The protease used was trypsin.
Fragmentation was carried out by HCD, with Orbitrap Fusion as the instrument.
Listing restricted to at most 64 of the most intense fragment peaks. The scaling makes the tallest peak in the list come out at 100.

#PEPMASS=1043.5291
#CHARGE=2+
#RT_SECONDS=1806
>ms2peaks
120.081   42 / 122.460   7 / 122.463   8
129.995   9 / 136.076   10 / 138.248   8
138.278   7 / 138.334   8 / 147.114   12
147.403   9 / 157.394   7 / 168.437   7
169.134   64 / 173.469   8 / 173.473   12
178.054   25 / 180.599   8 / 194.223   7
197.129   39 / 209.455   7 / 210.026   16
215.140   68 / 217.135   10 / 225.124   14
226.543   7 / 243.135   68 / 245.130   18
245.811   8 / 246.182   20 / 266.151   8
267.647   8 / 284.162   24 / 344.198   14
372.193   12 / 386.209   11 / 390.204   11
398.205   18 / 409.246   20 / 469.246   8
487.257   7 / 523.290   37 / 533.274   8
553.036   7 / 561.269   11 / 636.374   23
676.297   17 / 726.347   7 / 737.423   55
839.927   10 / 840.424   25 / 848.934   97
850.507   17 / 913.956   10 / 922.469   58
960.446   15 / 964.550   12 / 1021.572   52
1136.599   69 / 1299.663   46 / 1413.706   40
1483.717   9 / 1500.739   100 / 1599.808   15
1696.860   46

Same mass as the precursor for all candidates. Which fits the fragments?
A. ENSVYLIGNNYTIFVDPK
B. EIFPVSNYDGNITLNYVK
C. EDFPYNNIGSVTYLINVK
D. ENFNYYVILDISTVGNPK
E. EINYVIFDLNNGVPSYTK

It is B, EIFPVSNYDGNITLNYVK.

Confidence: 99%
Fragment annotation:
y1 +K: 147.114
y2 +V: 246.182
y3 +Y: 409.246
y4 +N: 523.290
y5 +L: 636.374
y6 +T: 737.423
y7 +I: 850.507
y8 +N: 964.550
y9 +G: 1021.572
y10 +D: 1136.599
y11 +Y: 1299.663
y12 +N: 1413.706
y13 +S: 1500.739
y14 +V: 1599.808
y15 +P: 1696.860
y15(2+): 848.934
y16(2+) +F: 922.469
b2 +EI: 243.135
b3 +F: 390.204
b4 +P: 487.257
y13-NH3: 1483.717
y15-H2O(2+): 839.927
y15-NH3(2+): 840.424
y16-NH3(2+): 913.956
b2-H2O: 225.124
b3-H2O: 372.193
b4-H2O: 469.246
a2: 215.140
int. PV-CO: 169.134
int. PV: 197.129
int. FP-CO: 217.135
int. FP: 245.130
int. PVS-H2O: 266.151
int. PVS: 284.162
int. FPV: 344.198
int. PVSN: 398.205
int. PVSNY: 561.269
int. PVSNYD: 676.297
immonium F: 120.081
immonium Y: 136.076